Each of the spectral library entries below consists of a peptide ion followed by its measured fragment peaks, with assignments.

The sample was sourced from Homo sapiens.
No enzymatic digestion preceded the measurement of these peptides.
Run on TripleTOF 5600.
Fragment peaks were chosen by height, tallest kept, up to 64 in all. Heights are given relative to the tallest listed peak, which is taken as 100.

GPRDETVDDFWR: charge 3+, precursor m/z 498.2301
(120.08 7) [F immonium] (159.09 7) (175.11 4) (175.12 4) [y(1)] (361.19 7) (361.20 9) [y(2)]
(361.20 8) (361.22 4) (364.18 7) (419.20 4) [y(6)^2] (426.21 8) [b(4)] (470.23 3)
(508.26 30) (508.27 29) [y(3)] (527.25 5) [a(5)] (527.27 6) (555.24 8) (555.25 17) [b(5)]
(555.27 10) (609.30 4) (612.26 7) (612.28 8) (612.30 3) (623.28 21)
(623.30 28) [y(4)] (623.31 15) (628.28 3) (628.30 7) (628.31 10) [a(6)] (638.25 9)
(638.29 32) [b(6)-H2O] (638.31 17) (644.34 3) (644.36 4) (656.29 47) (656.30 38) [b(6)]
(656.32 24) (687.34 4) (709.35 6) (720.31 10) [y(5)-H2O] (720.33 5) (727.36 16)
(727.38 4) [a(7)] (727.40 5) (737.35 10) [b(7)-H2O] (738.28 5) (738.32 85) [y(5)] (738.33 100) [b(7)-NH3]
(738.38 6) (755.35 12) (755.37 16) [b(7)] (755.38 7) (837.37 4) (837.39 8) [y(6)]
(837.41 13) (837.42 8) (851.45 5) (855.43 5) (870.39 9) [b(8)] (1474.68 4)
(1492.58 4) (1492.67 8) [precursor] (1492.71 7) (1492.89 4)
How sure: confident

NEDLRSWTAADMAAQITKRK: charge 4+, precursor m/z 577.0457
(110.07 13) (120.08 21) (130.06 15) (136.07 13) (159.09 18) [W immonium] (244.10 17) [b(2)]
(247.07 13) (257.20 35) (313.15 11) (359.14 16) (645.42 11) (676.21 12)
(731.38 13) (734.39 20) (742.34 14) (759.39 13) (773.51 14) [y(6)] (837.40 12)
(842.37 12) (844.53 13) (844.54 19) [y(7)] (844.55 13) (844.56 17) (844.58 15)
(915.54 13) (915.56 20) (915.57 15) [y(8)] (983.48 24) (983.50 34) (983.52 27)
(983.54 12) (1016.50 13) (1046.62 24) [y(9)] (1046.64 11) (1152.76 37) (1155.52 21)
(1161.62 38) [y(10)] (1232.67 32) [y(11)] (1232.69 45) (1259.60 11) (1303.71 30) [y(12)] (1303.75 21)
(1403.78 15) (1404.74 12) (1404.76 21) [y(13)] (1404.81 18) (1449.74 16) (1727.93 13)
(1727.94 38) (1845.89 13) (1954.14 15) (2061.08 50) (2061.10 37) (2061.15 24)
(2091.15 15) (2173.14 18) [y(19)-H2O] (2201.06 15) (2303.01 35) (2303.97 41) (2304.14 77)
(2304.16 100) (2304.18 54) (2304.20 92) (4060.16 13)
How sure: confident